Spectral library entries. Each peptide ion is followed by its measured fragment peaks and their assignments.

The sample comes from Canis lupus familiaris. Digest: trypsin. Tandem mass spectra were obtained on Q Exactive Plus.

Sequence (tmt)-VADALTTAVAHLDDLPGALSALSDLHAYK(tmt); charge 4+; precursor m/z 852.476
101.071	11	?
110.072	100	Imm-H
112.088	7	?
120.081	53	?
133.043	7	?
136.076	33	Imm-Y
138.055	34	?
155.082	10	internal-PG
159.092	11	?
168.065	11	?
169.097	7	?
181.108	7	internal-AH-CO
188.159	7	?
199.107	8	?
201.124	7	internal-LS
204.087	29	?
209.103	10	internal-AH
213.090	7	?
223.155	7	internal-HL-CO
226.118	19	internal-PGA
227.102	19	?
228.135	7	?
230.170	46	intact tag
248.181	32	?
251.150	10	internal-HL
284.161	7	?
339.202	8	internal-LPGA
374.222	19	y4²⁺
376.276	46	y1
433.252	21	?
433.300	12	?
442.257	8	?
477.775	17	?
515.304	15	b3
539.339	36	y2
586.338	10	b4
594.282	7	?
610.378	40	y3
640.359	18	b11²⁺
643.400	12	?
747.432	19	y4
754.411	11	b13²⁺
788.267	10	?
811.932	21	b14²⁺
812.432	29	y21³⁺
836.467	20	y14²⁺
854.478	9	?
860.513	11	y5
868.470	15	b15²⁺
868.973	17	b15²⁺ 13C
903.460	8	?
936.834	8	?
945.494	7	b17²⁺
946.010	8	?
954.544	10	b8-H2O
972.555	13	b8
981.024	9	b18²⁺
1062.564	15	y7
1071.614	15	b9
1142.651	15	b10
1175.670	7	y8
1333.718	9	y10
1662.965	7	?
2867.242	8	?
Confidence: near certain, 99%

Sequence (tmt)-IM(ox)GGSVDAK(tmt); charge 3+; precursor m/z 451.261
102.055	13	?
110.072	41	?
112.087	18	?
113.071	5	?
115.087	10	?
116.071	12	?
120.081	6	?
136.076	9	?
141.102	14	?
156.113	9	?
157.097	5	?
158.092	28	?
159.077	8	?
159.113	8	?
169.097	6	?
175.119	72	?
176.160	6	?
186.124	24	?
188.160	8	?
214.118	6	?
215.103	8	?
230.170	100	intact tag
245.649	18	?
248.181	17	?
271.176	14	?
274.160	7	?
286.139	6	?
288.203	84	?
301.243	13	?
305.182	5	?
315.259	13	a1
329.238	14	?
331.210	6	y4²⁺
343.254	22	b1
372.716	6	?
376.276	50	y1
386.260	21	?
399.287	7	?
447.313	38	y2
453.817	8	?
457.335	14	?
467.815	12	?
483.315	5	b3-CH4SO
485.329	34	?
490.290	8	b2
540.334	11	b4-CH4SO
544.328	6	y3-H2O
562.340	34	y3
573.337	20	?
586.377	13	?
599.375	10	?
604.334	13	b4
609.358	7	?
614.371	63	?
627.366	8	b5-CH4SO
663.372	6	a5
672.404	6	?
673.345	9	?
686.422	9	?
691.363	15	b5
727.450	8	?
729.423	5	?
743.442	23	?
744.441	26	?
Confidence: near certain, 99%

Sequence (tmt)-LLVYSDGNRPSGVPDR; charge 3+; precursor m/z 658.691
110.072	9	?
112.087	20	Imm-R-NH3
115.087	7	?
116.071	9	?
120.081	8	?
133.043	6	?
136.076	27	Imm-Y
158.092	12	y1-NH3
173.149	6	?
175.119	90	y1
175.155	4	?
176.160	7	?
185.092	5	internal-PS
186.153	5	?
188.159	10	?
189.136	4	?
213.087	6	internal-PD
230.170	100	intact tag
248.181	10	?
273.118	5	y2-NH3
313.187	5	?
315.259	24	a1
328.174	5	internal-GNR
331.218	6	?
343.254	38	b1
359.213	10	?
370.172	18	y3-NH3
376.276	25	?
387.198	11	y3
456.338	27	b2
473.329	12	?
475.343	5	?
503.285	12	?
527.263	4	?
527.773	54	y10²⁺
532.312	5	?
543.287	5	y5
555.406	26	b3
560.307	32	?
579.294	5	?
624.357	6	b9²⁺
630.310	6	?
631.383	26	?
638.409	6	?
640.356	5	?
650.365	4	?
653.030	5	?
678.370	5	?
710.338	5	y13²⁺
718.474	8	b4
727.375	31	y7
744.908	7	b12²⁺
780.440	14	?
816.411	7	y15²⁺
841.426	5	?
880.428	9	?
900.474	13	b15²⁺
909.482	9	?
910.477	13	?
920.530	18	b6
1157.631	6	?
1158.633	7	?
1159.636	9	?
1161.623	5	?
Confidence: near certain, 99%

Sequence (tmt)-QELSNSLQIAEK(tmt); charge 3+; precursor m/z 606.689
101.071	12	Imm-Q
102.055	12	Imm-E
110.072	39	?
112.087	10	?
119.049	4	?
120.081	12	?
136.076	55	?
173.128	6	?
175.119	10	?
175.156	4	?
176.160	8	?
184.073	6	?
188.160	9	?
196.145	4	?
197.128	5	?
201.087	5	?
201.123	7	?
202.082	6	?
214.155	5	?
230.170	100	intact tag
242.150	5	?
248.181	16	?
269.088	6	?
305.181	5	?
331.217	4	?
345.196	7	?
358.229	13	b1
359.209	7	?
376.276	65	y1
386.262	7	?
393.234	7	?
414.719	5	?
435.730	13	?
444.735	13	?
446.244	7	?
458.281	11	?
475.347	20	?
477.236	5	?
487.268	27	b2
505.318	36	y2
576.356	48	y3
578.277	12	?
586.338	21	?
600.356	22	b3
620.397	4	?
621.337	7	?
622.344	8	?
669.379	8	b4-H2O
677.347	9	?
685.408	14	?
687.388	16	b4
689.440	18	y4
748.381	8	?
760.475	4	?
784.477	5	?
800.474	6	y5-NH3
801.429	19	b5
817.498	9	y5
860.465	8	a6
870.452	17	b6-H2O
877.425	9	?
888.462	23	b6
1001.544	7	b7
1129.615	5	b8
Confidence: very likely, 90%

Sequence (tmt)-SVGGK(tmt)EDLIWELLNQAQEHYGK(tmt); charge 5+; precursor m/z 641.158
101.071	3	Imm-Q
102.055	5	Imm-E
110.072	10	Imm-H
132.080	8	?
159.092	59	Imm-W
170.060	9	?
187.086	4	?
199.180	4	?
200.103	3	internal-QA
215.139	4	?
216.101	5	?
226.082	4	?
228.134	4	internal-LN
230.170	14	intact tag
243.109	10	internal-NQ
288.134	4	internal-WE-CO
299.102	6	?
314.146	4	internal-NQA
316.129	9	internal-WE
317.202	4	b1
367.213	8	y4²⁺
376.276	6	y1
416.269	4	b2
429.213	3	internal-IWE
433.297	32	y2
444.291	5	b5²⁺
486.757	3	y6-H2O²⁺
487.251	3	y6-NH3²⁺
508.811	6	b6²⁺
515.301	4	?
530.326	3	?
531.282	9	y7²⁺
565.823	10	?
566.324	100	b7²⁺
586.302	3	y8-H2O²⁺
586.803	5	y8-NH3²⁺
596.361	26	y3
608.869	3	?
622.366	7	?
622.866	63	b8²⁺
635.312	3	?
643.822	4	y9-NH3²⁺
652.333	19	y9²⁺
657.818	3	?
665.410	12	?
678.908	6	?
679.408	60	b9²⁺
700.395	4	?
707.922	2	?
708.874	13	y10²⁺
733.419	16	y4
758.453	5	?
765.419	7	y11²⁺
772.445	17	b10²⁺
821.430	2	y12-NH3²⁺
829.938	4	y12²⁺
836.969	22	b11²⁺
862.459	8	y5
893.516	4	b12²⁺
922.973	3	y13²⁺
973.500	3	y6-NH3
974.512	3	?
990.521	5	y6
1061.561	5	y7
Confidence: near certain, 99%